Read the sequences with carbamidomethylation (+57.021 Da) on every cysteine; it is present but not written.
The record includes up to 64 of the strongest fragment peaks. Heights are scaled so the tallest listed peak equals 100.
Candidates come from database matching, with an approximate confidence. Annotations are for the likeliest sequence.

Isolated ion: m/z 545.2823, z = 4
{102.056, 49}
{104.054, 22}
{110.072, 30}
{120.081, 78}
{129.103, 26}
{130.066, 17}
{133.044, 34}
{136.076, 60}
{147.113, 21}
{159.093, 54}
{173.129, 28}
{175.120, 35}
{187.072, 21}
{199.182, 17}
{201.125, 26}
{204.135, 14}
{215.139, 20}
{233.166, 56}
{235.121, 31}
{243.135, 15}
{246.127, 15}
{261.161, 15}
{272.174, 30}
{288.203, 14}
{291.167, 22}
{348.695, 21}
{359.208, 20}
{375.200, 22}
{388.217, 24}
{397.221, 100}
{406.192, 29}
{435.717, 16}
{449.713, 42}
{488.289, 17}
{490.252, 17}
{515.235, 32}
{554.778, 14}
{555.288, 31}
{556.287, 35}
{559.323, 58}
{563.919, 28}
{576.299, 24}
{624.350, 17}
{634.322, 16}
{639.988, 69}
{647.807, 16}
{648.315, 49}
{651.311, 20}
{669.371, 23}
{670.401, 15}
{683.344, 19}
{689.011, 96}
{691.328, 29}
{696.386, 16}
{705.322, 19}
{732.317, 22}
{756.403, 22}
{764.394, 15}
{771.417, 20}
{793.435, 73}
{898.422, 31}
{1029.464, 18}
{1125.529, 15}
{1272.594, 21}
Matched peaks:
y(1) +R	175.120
y(2) +P	272.174
y(3) +S	359.208
y(5) +SI	559.323
y(6) +H	696.386
y(6)++	348.695
y(7) +P	793.435
y(7)++	397.221
y(9)++ +GE	490.252
y(10)++ +E	554.778
y(12)++ +GE	647.807
y(13)++ +D	705.322
y(18)+++	639.988
y(19)+++ +F	689.011
b(2) +IF	261.161
b(6)	670.401
y(7)-H2O++	388.217
a(2)	233.166
internal-SI-CO	173.129
internal-GE	187.072
internal-SI	201.125
internal-PH	235.121
immonium E	102.056
immonium H	110.072
immonium F	120.081
Likeliest peptide: IFGRPVVDGEEGEPHSISPR
Probability correct: 99%
PTMs: none
Molecular formula: C95H148N28O31
Precursor error: +6.2 ppm
Matched intensity: 50%
Protein: Dual specificity mitogen-activated protein kinase kinase 2 (MAP2K2, P36507)
Organism: Homo sapiens
Measured neutral mass: 2177.100 Da

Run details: The sample is from Homo sapiens. Fragmentation: HCD.